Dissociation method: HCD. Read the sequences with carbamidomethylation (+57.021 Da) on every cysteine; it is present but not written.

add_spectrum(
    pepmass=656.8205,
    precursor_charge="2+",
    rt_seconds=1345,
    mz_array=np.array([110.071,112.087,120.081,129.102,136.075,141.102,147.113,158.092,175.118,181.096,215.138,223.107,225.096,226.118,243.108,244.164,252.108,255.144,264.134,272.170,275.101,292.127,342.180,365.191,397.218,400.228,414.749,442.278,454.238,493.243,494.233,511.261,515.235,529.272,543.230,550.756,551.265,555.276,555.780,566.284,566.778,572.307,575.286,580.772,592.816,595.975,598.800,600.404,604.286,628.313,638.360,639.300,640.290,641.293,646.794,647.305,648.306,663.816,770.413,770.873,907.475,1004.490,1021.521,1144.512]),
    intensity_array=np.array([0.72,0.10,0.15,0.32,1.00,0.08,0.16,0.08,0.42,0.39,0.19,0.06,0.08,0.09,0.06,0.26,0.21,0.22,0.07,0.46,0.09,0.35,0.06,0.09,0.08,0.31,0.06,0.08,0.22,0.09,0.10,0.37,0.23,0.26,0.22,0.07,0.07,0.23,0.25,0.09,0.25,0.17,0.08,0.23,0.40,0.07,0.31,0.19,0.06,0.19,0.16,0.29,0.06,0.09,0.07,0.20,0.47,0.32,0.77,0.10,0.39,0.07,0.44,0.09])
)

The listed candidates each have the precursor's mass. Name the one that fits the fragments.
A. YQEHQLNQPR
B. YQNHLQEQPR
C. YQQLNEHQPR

Option B, YQNHLQEQPR. b and y ions with a match: 7 for A, 12 for B and 8 for C.

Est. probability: 99%
Ions assigned:
| m/z | ion |
|---|---|
| 136.075 | imm(Y) |
| 770.413 | y6 |
| 110.071 | imm(H) |
| 648.306 | p-17(2+) |
| 272.170 | y2 |
| 1021.521 | y8 |
| 175.118 | y1 |
| 907.475 | y7 |
| 511.261 | y8(2+) |
| 292.127 | b2 |
| 400.228 | y3 |
| 529.272 | y4 |
| 566.778 | y9-17(2+) |
| 515.235 | a4 |
| 543.230 | b4 |
| 255.144 | y2-17 |
| 454.238 | y7(2+) |
| 252.108 | int(NH) |
| 112.087 | imm(R-17) |
| 566.284 | y9-18(2+) |
| 365.191 | int(NHL) |
| 275.101 | b2-17 |
| 226.118 | int(QP) |
| 158.092 | y1-17 |
| 575.286 | y9(2+) |
| 264.134 | a2 |
| 1004.490 | y8-17 |
| 243.108 | int(QN) |